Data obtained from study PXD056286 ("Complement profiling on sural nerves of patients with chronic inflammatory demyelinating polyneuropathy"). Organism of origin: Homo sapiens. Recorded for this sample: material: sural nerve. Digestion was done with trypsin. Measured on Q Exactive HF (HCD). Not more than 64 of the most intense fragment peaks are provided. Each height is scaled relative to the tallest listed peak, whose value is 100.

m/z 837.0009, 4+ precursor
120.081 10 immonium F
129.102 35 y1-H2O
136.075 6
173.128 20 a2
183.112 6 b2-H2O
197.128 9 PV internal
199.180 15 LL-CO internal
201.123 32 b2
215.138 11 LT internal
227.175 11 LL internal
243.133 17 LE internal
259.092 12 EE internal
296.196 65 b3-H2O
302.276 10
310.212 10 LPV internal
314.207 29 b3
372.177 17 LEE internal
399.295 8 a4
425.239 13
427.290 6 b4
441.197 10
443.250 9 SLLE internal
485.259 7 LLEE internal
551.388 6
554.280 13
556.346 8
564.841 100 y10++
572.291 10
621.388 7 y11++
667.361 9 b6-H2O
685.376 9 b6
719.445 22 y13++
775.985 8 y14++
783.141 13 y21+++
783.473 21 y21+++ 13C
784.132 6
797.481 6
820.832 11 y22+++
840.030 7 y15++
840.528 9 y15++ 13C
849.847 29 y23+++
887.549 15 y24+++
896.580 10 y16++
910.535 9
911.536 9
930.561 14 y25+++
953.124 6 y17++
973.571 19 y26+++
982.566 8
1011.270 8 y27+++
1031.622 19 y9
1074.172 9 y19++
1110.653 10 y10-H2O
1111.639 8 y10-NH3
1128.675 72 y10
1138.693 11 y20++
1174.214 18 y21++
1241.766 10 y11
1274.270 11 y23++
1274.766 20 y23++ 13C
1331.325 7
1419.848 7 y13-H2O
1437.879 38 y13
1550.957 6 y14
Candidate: LSLLEELSLAENQLLKLPVLPPKLTLFNAK
Est. probability: 99%
PTMs: none | Elemental formula: C157H266N36O43 | Precursor error: +0.3 ppm | Protein: Mimecan (OGN, P20774) | Protein positions: 166-195